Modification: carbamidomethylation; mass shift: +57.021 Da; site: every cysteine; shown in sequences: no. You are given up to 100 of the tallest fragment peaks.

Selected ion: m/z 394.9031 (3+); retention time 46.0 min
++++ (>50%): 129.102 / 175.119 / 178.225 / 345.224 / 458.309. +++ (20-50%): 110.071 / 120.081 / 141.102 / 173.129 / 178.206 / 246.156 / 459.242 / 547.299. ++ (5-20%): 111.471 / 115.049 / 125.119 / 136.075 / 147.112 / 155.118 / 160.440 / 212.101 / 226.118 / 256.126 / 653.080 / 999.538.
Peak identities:
y1: 175.12
y2: 246.16
y3: 345.22
y4: 458.31
b2: 212.10
Candidate: NPASLK(gg)IVAR [99%]
Molecular formula: C51H91N17O15; Calculated mass: 1181.6881 Da; Precursor error: -0.5 ppm; Intensity explained: 37%; Bonds covered: 5 of 9; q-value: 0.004; Stretches of unproven order: N1-P2, A3-K6

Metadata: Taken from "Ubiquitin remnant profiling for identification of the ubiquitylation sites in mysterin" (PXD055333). The analysed material came from Homo sapiens. The sample: strain: HEK293T; material: cells; genotype: mysterin RING finger and RZ finger mutant (H4014N/H4509A) overexpression; extract: K-ε-GG ubiquitin remnant peptide enrichment. The peptides result from digestion with trypsin. Note that the data were acquired on Orbitrap Fusion Lumos with HCD fragmentation.